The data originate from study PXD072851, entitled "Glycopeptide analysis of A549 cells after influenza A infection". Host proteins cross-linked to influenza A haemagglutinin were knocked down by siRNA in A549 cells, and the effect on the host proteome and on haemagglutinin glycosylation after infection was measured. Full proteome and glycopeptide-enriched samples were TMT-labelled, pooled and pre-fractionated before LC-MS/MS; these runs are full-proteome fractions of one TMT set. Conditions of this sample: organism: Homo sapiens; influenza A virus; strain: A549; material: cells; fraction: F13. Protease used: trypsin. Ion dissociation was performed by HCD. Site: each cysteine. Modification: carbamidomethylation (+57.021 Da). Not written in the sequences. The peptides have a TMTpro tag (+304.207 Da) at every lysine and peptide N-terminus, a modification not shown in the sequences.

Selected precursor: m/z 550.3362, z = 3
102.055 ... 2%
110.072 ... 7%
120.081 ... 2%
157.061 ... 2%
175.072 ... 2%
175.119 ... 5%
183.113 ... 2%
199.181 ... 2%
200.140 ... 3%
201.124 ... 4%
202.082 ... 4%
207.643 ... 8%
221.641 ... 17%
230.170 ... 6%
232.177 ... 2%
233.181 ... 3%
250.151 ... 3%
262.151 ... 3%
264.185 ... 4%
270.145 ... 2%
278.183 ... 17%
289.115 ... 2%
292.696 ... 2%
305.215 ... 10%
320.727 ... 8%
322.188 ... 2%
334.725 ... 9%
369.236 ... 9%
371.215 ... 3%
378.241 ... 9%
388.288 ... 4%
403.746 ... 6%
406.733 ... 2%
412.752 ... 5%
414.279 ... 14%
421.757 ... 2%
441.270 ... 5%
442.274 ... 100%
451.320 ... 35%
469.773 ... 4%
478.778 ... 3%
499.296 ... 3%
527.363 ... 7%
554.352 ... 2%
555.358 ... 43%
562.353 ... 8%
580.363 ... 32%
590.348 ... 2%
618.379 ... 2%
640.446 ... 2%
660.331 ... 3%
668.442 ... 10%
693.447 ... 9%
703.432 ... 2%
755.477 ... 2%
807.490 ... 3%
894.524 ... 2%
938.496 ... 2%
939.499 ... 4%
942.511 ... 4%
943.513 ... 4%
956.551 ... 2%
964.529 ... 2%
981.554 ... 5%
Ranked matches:
- HIISSNLEK (prob. 99%)
Mods: only the fixed ones; Molecular formula: C61[13C]14H127N15[15N]4O21; Matched intensity: 79%; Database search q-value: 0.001; Organism: Homo sapiens; Stretches of unproven order: none
Matched peaks: 451.320 [y1], 580.363 [y2], 693.447 [y3], 807.490 [y4], 894.524 [y5], 981.554 [y6], 442.274 [b1], 221.641 [b1^2], 555.358 [b2], 278.183 [b2^2], 668.442 [b3], 334.725 [b3^2], 755.477 [b4], 378.241 [b4^2], 421.757 [b5^2], 956.551 [b6], 478.778 [b6^2], 562.353 [y2-H2O], 964.529 [y6-NH3], 369.236 [b4-H2O^2], 412.752 [b5-H2O^2], 469.773 [b6-H2O^2], 414.279 [a1], 527.363 [a2], 640.446 [a3], 157.061 [int SS-H2O], 175.072 [int SS], 183.113 [int IS-H2O], 201.124 [int IS], 202.082 [int SN], 289.115 [int SSN], 102.055 [E immonium], 110.072 [H immonium], 305.215 [intact tag]